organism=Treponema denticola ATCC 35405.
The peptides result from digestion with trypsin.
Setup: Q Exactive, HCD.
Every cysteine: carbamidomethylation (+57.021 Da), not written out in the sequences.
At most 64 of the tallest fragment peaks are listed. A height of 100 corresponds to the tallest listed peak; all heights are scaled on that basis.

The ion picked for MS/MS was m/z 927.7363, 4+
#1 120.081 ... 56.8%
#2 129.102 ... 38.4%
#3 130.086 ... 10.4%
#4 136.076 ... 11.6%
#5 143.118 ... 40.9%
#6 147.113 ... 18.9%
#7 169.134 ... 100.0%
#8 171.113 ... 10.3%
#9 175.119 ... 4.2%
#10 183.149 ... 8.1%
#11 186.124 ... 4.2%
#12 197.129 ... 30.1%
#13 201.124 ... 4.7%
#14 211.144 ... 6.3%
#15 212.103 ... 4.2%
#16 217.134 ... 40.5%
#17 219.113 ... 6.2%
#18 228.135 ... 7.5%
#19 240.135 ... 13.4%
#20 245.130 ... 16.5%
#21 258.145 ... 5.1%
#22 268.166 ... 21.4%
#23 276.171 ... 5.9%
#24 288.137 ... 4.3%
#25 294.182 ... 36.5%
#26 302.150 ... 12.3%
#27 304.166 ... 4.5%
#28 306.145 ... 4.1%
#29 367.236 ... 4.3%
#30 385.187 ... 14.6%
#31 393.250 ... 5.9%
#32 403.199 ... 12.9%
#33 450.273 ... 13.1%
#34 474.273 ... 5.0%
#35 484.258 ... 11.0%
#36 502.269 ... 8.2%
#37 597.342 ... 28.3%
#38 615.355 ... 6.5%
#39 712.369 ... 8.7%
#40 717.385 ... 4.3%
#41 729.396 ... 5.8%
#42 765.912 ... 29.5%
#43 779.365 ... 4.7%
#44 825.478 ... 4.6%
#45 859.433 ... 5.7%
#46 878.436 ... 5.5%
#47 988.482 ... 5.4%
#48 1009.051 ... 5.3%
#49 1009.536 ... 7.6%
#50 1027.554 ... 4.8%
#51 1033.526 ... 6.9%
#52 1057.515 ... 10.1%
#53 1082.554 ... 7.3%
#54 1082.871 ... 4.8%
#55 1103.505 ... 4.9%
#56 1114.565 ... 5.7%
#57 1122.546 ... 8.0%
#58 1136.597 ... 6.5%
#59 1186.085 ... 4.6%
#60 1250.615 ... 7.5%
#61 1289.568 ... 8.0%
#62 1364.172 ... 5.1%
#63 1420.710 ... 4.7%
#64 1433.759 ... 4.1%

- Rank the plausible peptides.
  GIPVPFGTVLNIEKEPVRLPFDADDEFDFGVFK, 0.99

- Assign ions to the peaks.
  {"120.081": "imm(F)", "143.118": "a2", "217.134": "internal-PF-CO", "129.102": "y1-H2O", "294.182": "y2", "197.129": "y3++", "597.342": "y5", "268.166": "b3", "147.113": "y1", "245.130": "internal-PF", "240.135": "internal-EK-H2O", "450.273": "y4", "403.199": "internal-PFGT", "302.150": "internal-PFG", "130.086": "y1-NH3", "171.113": "b2", "1057.515": "y18++", "712.369": "y6", "502.269": "internal-PFGTV", "183.149": "internal-IP-CO", "1289.568": "y11", "228.135": "internal-LN", "1250.615": "y21++", "615.355": "internal-PFGTVL", "211.144": "internal-IP", "393.250": "y3", "276.171": "y2-H2O", "859.433": "y7", "1114.565": "y29+++", "988.482": "y8", "1364.172": "y23++", "258.145": "internal-EK", "1103.505": "y9", "201.124": "internal-TV", "1420.710": "y24++", "1186.085": "y20++", "304.166": "internal-FGV", "367.236": "b4", "288.137": "internal-FGT-H2O", "306.145": "internal-FGT"}

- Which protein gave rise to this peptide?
  Lipoprotein, putative (TDE_2540, Q73JX3), residues 135 to 167.